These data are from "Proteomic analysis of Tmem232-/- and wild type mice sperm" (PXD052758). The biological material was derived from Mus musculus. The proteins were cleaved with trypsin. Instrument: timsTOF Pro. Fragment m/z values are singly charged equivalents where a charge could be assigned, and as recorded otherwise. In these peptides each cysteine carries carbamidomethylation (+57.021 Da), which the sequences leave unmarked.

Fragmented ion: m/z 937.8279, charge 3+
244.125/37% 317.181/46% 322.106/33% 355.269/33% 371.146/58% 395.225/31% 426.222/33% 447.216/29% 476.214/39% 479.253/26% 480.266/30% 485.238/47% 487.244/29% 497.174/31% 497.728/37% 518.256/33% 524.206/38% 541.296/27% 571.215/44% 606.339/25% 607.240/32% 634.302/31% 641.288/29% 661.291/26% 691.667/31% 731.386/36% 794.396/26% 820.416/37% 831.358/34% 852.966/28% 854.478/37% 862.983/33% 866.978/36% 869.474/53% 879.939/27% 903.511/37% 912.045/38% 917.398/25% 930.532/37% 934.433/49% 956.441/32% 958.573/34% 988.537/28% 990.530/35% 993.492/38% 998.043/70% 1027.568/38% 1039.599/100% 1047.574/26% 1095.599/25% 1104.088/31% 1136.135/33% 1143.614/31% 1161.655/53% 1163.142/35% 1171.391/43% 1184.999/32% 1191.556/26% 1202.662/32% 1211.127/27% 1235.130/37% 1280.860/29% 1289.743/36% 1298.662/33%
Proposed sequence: GISSM(+15.99)LDVN(+0.98)GLFSLAHITQLVLSHNK
Reliability: 0.40
Peak annotations: y_4 at 485.238; y_9 at 1039.599; y_11 at 1289.743; y_15^2 at 854.478; y_20^2 at 1104.088; b_9 at 934.433; y_2-NH3 at 244.125; y_17-H2O^2 at 930.532; y_18-NH3^2 at 988.537; y_20-NH3^2 at 1095.599; b_6-CH4SO at 541.296; b_9-NH3 at 917.398